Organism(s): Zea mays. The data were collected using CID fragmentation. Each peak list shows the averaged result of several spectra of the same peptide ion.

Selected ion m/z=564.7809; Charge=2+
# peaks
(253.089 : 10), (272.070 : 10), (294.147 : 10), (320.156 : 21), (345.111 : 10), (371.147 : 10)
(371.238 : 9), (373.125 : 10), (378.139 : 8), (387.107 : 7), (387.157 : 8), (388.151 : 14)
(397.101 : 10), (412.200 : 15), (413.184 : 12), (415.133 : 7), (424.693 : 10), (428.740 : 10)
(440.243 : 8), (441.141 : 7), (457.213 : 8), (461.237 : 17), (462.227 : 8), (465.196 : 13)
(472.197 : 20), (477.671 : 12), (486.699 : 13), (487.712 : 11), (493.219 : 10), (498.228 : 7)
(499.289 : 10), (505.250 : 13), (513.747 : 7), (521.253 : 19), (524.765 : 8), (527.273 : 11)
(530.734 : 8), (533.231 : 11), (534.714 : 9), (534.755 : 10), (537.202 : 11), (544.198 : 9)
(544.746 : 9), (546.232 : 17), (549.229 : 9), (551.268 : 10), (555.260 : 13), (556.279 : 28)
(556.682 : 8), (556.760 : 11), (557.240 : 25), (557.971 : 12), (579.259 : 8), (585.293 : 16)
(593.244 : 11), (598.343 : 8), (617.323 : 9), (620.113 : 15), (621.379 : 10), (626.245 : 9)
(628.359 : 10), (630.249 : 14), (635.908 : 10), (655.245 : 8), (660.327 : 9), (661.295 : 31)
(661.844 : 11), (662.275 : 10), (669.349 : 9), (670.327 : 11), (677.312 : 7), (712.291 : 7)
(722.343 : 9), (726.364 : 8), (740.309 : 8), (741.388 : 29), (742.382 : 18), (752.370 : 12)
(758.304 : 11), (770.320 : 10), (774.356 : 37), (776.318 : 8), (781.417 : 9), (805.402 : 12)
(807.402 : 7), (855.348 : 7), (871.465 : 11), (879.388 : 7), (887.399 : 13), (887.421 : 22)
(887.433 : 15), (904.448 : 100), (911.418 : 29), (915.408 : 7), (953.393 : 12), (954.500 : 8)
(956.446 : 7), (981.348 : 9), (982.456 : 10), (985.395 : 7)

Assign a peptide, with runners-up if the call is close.
SHYNQQPVR
Conf.: 99%

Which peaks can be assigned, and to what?
mz,ion
904.448,y7
741.388,y6
521.253,y8²⁺
742.382,y6+i
887.433,y7-NH3
630.249,b5
388.151,b3
758.304,b6
499.289,y4
371.147,b6-NH3²⁺
371.238,y3
740.309,b6-H2O
855.348,b7

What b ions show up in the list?
b3, b5, b6 and b7.

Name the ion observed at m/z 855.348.
m/z 855.348 is identified as b7, representing the first 7 residues (SHYNQQP), charge 1+.